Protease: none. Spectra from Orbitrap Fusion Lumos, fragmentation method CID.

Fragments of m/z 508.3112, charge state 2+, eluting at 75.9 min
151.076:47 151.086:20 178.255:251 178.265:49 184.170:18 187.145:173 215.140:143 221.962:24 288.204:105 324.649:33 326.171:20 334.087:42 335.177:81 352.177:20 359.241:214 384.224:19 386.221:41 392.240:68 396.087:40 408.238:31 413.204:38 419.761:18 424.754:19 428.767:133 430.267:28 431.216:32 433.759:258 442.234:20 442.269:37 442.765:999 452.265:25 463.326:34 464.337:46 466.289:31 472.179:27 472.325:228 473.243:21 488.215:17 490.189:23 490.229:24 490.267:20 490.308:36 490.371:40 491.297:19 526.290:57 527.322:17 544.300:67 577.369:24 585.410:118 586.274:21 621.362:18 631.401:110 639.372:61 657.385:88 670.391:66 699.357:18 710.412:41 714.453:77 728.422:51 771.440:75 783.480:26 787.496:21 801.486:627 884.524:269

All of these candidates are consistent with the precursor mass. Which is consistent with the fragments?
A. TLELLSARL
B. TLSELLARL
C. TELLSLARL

Chosen: B (TLSELLARL). Matched b and y ions per candidate: 8 for A, 13 for B and 8 for C.

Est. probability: 99%
Peak assignments:
288.204 → y2
359.241 → y3
472.325 → y4
585.410 → y5
714.453 → y6
801.486 → y7
215.140 → b2
431.216 → b4
544.300 → b5
657.385 → b6
728.422 → b7
884.524 → b8
442.765 → b8++
783.480 → y7-H2O
392.240 → y7-H2O++
413.204 → b4-H2O
526.290 → b5-H2O
639.372 → b6-H2O
710.412 → b7-H2O
433.759 → b8-H2O++
187.145 → a2